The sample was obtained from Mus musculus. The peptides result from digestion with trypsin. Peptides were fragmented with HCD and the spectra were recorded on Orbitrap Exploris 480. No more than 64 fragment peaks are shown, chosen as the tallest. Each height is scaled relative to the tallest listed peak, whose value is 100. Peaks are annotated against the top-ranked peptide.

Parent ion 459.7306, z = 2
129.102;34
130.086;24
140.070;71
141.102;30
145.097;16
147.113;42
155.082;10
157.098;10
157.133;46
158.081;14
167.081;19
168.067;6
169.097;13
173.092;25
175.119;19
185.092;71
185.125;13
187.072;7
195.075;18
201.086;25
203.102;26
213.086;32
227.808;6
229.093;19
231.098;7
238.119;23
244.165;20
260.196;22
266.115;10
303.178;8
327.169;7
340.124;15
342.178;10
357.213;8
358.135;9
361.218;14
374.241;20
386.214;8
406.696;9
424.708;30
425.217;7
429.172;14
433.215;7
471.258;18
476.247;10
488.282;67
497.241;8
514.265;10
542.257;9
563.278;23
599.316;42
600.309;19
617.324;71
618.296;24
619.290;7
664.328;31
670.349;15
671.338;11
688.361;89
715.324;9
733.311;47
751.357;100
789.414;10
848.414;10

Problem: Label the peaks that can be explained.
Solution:
y1-H2O: 129.10
y1-NH3: 130.09
y1: 147.11
a2: 203.10
b2-H2O: 213.09
b2: 231.10
y2: 260.20
ENN-H2O internal: 340.12
NNL internal: 342.18
y3-NH3: 357.21
ENN internal: 358.14
y3: 374.24
AENN internal: 429.17
y4-NH3: 471.26
y4: 488.28
y5-H2O: 599.32
y5: 617.32
y6-H2O: 670.35
y6-NH3: 671.34
y6: 688.36
y7: 789.41

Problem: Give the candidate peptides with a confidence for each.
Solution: ETAENNLK (confidence 99%)

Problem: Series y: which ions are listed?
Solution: y1, y2, y3, y4, y5, y6 and y7.